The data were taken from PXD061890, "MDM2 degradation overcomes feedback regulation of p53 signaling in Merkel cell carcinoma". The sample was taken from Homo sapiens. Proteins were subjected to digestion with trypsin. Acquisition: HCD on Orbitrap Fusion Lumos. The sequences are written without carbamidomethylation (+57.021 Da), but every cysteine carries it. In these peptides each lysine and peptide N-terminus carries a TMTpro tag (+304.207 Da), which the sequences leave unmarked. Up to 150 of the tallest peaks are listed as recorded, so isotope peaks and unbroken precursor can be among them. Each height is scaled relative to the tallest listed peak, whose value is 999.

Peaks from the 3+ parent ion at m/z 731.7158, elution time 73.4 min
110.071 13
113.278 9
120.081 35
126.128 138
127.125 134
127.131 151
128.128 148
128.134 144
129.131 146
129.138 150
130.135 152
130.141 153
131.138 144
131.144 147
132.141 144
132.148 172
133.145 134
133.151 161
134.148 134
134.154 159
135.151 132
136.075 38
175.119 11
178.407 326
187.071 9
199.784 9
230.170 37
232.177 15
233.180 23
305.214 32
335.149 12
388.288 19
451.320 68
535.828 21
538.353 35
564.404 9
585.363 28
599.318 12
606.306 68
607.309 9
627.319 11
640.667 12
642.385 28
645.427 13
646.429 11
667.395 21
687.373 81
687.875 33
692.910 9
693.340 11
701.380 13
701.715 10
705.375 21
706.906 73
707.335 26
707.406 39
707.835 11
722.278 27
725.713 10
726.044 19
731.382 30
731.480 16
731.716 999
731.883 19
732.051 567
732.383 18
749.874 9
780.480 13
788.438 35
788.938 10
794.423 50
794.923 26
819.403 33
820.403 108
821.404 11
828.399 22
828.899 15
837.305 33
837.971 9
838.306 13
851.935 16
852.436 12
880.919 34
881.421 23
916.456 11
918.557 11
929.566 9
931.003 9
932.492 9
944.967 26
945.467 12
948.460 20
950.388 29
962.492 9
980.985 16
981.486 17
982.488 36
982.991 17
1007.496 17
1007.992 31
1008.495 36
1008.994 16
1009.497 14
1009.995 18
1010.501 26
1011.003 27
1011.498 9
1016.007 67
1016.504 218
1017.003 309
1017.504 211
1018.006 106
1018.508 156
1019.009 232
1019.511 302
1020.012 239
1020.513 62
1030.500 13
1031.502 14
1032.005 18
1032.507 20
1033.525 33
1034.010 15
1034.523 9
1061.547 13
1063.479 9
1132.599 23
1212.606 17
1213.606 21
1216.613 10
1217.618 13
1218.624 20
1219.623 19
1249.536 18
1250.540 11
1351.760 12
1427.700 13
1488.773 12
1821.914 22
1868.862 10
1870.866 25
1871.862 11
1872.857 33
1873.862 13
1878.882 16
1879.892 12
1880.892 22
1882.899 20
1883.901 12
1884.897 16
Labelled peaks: y1+ +K 451.32, y2+ +S 538.35, y5+ +CIE[Cation:Na] 962.49, y6+ +A 1033.53, y7+ +V 1132.60, y9++ +QL 687.37, y10+ +D 1488.77, y11++ +V 794.42, y12++ +D 851.94, y13++ +E 916.46, b3+ +GED 606.31, b4+ +V 705.38, b5+ +D 820.40, b6+ +Q 948.46, b7+ +L 1061.55, y6-NH3+ 1016.50, precursor-H2O+++ 725.71, precursor-NH3+++ 726.04, precursor+++ 731.72, cleaved tag 305.21, reporter 126.13, reporter 127.13, reporter 127.13, reporter 128.13, reporter 128.13, reporter 129.13, reporter 129.14, reporter 130.14, reporter 130.14, reporter 131.14, reporter 131.14, reporter 132.14, reporter 132.15, reporter 133.15, reporter 133.15, reporter 134.15, reporter 134.15, reporter 135.15, b3+ 13C 607.31, y9++ 13C 687.88, precursor+++ 13C 732.05, precursor+++ 13C2 732.38, y11++ 13C 794.92, b5+ 13C 821.40, y12++ 13C 852.44, y6-NH3+ 13C 1017.50, y6-NH3+ 13C2 1018.51, y6+ 13C 1034.52
Proposed peptide: GEDVDQLVACIESK + a sodium ion in place of a proton (+21.982 Da) (site open) (90%)
Protein match: Pyridoxal-dependent decarboxylase domain-containing protein 1 (PDXDC1, Q6P996); Taxon: Homo sapiens